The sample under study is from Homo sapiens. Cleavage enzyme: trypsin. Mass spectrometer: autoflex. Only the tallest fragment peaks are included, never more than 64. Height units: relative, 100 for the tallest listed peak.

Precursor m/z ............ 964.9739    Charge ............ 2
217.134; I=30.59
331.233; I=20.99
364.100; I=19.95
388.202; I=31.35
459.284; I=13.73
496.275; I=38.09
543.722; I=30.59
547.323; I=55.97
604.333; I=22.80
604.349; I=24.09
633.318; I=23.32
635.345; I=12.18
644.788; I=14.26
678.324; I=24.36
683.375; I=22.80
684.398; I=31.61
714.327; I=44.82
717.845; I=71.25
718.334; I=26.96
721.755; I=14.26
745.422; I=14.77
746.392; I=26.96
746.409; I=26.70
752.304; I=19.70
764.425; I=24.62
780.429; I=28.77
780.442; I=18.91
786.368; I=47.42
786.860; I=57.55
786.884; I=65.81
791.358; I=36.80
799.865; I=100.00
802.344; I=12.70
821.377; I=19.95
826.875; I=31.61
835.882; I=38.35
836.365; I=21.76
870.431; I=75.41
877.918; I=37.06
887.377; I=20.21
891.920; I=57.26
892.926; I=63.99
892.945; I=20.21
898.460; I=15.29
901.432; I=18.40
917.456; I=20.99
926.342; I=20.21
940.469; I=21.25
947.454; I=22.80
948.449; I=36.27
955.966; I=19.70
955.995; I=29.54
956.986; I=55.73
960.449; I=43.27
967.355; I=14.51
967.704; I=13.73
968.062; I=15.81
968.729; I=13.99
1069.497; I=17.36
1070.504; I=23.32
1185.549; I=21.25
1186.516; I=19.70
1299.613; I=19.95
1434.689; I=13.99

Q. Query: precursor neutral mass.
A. 1927.933 Da, obtained as 2 × (m/z − 1.00728).

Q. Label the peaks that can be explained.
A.
a2 217.134
y3 331.233
y4 459.284
y6 683.375
y12++ 717.845
b6 745.422
y7 780.442
y13++ 786.368
b13-NH3++ 791.358
b13++ 799.865
b14-NH3++ 826.875
b15++ 891.920
y8 940.469
prec-H2O++ 955.966
y9 1069.497
y12 1434.689

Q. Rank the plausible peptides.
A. MIIHHLDEC(+57.02)PHSQALK (prob. 0.99)

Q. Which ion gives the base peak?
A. The peak at m/z 799.865 belongs to b13++, i.e. the first 13 residues (MIIHHLDECPHSQ), charge 2+.

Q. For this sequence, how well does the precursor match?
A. Error -3.3 ppm vs. calculated m/z 964.9771.